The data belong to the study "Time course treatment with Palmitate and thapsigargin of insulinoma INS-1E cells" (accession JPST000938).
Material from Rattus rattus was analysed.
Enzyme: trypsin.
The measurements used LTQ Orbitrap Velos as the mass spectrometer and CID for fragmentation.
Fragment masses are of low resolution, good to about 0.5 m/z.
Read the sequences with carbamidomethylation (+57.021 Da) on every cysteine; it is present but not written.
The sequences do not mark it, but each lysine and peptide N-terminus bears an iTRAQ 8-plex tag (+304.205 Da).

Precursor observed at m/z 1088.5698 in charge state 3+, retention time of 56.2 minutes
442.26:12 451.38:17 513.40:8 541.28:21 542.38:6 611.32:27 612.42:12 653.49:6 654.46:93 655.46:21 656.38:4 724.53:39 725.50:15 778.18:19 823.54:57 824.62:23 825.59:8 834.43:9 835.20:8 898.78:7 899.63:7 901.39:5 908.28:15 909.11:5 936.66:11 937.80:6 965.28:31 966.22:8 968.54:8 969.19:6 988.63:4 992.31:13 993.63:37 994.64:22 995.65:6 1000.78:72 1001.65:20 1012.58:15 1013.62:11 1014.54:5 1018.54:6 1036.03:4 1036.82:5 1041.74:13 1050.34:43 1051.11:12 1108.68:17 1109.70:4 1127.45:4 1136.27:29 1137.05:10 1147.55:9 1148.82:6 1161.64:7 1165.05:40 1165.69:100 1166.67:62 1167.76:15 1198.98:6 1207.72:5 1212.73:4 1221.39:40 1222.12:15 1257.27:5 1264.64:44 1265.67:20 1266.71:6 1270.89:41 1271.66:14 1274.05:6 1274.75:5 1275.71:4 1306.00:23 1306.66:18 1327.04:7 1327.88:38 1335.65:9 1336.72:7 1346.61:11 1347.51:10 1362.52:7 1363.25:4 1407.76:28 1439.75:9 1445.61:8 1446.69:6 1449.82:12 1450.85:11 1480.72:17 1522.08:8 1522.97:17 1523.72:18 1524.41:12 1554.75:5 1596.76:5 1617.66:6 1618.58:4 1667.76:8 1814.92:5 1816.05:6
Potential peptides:
- HVIPM(ox)NPNTDDLFNAVGDGIVLCK [confident, 99%]
Molecular formula: C129[13C]14H231N37[15N]2O43S2 | Calculated monoisotopic mass: 3262.6940 Da | Precursor mass error: -2.0 ppm | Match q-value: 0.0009 | Source protein: Lymphocyte cytosolic protein 1 (Lcp1, A0A8I6G984) | Position in protein: 234-257 | Stretches of unproven order: M5-N6, P7-D10
Interpreted peaks:
- 451.38: y1
- 611.32: y2
- 724.53: y3
- 823.54: y4
- 936.66: y5
- 993.63: y6
- 1108.68: y7
- 1165.69: y8
- 1264.64: y9
- 1335.65: y10
- 1449.82: y11
- 1596.76: y12
- 1257.27: y20^2
- 1306.00: y21^2
- 442.26: b1
- 541.28: b2
- 654.46: b3
- 1012.58: b6
- 1439.75: b10
- 1554.75: b11
- 778.18: b11^2
- 1667.76: b12
- 834.43: b12^2
- 1814.92: b13
- 908.28: b13^2
- 965.28: b14^2
- 1000.78: b15^2
- 1050.34: b16^2
- 1136.27: b18^2
- 1165.05: b19^2
- 1221.39: b20^2
- 1270.89: b21^2
- 1306.66: b9-18
- 513.40: a2
- 542.38: b2 13C
- 655.46: b3 13C
- 725.50: y3 13C
- 824.62: y4 13C
- 937.80: y5 13C
- 994.64: y6 13C
- 1013.62: b6 13C
- 1166.67: y8 13C
- 1265.67: y9 13C
- 1336.72: y10 13C
- 1450.85: y11 13C
- 1816.05: b13 13C